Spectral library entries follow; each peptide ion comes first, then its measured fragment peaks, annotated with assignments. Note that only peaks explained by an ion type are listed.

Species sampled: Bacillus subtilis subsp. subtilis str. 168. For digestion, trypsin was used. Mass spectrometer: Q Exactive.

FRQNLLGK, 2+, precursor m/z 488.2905
204.134/100 y2
129.103/71 y1-H2O
659.363/57 b5
975.573/56 parent
772.448/50 b6
147.113/44 y1
546.279/43 b4
631.367/43 a5
130.087/34 y1-NH3
744.451/31 a6
186.124/28 y2-H2O
829.470/25 b7
317.219/19 y3
120.081/15 imm. F
287.150/8 b2-NH3
187.108/6 y2-NH3
801.475/4 a7
304.177/4 b2
101.108/3 imm. K
642.338/3 b5-NH3
Estimated confidence: confident, 99%

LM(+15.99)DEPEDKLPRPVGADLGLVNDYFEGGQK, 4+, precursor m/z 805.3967
136.076/100 imm. Y
1057.453/97 y9
1949.939/64 b18
120.081/52 imm. F
147.113/50 y1
943.415/48 y8
665.322/45 y6
129.102/43 y1-H2O
261.125/36 b2
518.258/32 y5
828.378/29 y7
505.194/27 b4
389.215/25 y4
233.128/24 a2
890.429/23 b16++
254.150/20 internal PVG
130.087/20 y1-NH3
258.145/20 y2-NH3
275.172/20 y2
138.091/17 y2++
1032.019/17 b19++
1040.437/15 y9-NH3
257.161/15 y2-H2O
101.071/15 imm. Q
332.193/14 y3
393.142/12 internal NDY
392.112/10 internal M(+15.99)DE
Estimated confidence: confident, 99%

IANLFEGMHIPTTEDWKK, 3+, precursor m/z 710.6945
1004.504/100 y8
157.134/62 a2
299.172/50 b3
185.129/50 b2
129.103/42 y1-H2O
461.287/25 y3
1718.819/23 y14
200.140/22 internal NL-CO
2016.989/18 y17
120.081/16 imm. F
110.072/14 imm. H
1254.656/13 y10
186.088/13 internal AN
159.091/12 imm. W
1117.588/12 y9
1945.947/12 y16
228.135/11 internal NL
326.128/11 internal GMH
275.208/10 y2
147.113/10 y1
1013.490/10 b9
251.152/6 internal HI
986.496/6 y8-H2O
315.183/6 internal WK
455.171/5 internal EGMH
223.155/5 internal HI-CO
916.452/5 y15++
130.086/5 y1-NH3
384.260/4 a4
544.223/4 internal PTTED
183.149/4 internal IP-CO
261.160/4 internal LF
375.204/3 internal NLF
730.300/3 internal PTTEDW
576.312/3 y4
439.214/3 internal GMHI
412.254/3 b4
502.756/3 y8++
907.453/3 y7
346.126/3 internal TED
211.145/2 internal IP
233.164/2 internal LF-CO
Estimated confidence: confident, 99%

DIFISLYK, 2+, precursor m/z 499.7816
201.124/100 a2
120.081/21 imm. F
770.441/19 y6
310.176/12 y2
229.118/10 b2
510.291/8 y4
136.076/7 imm. Y
623.377/6 y5
348.190/6 a3
147.113/5 y1
129.103/3 y1-H2O
Estimated confidence: confident, 99%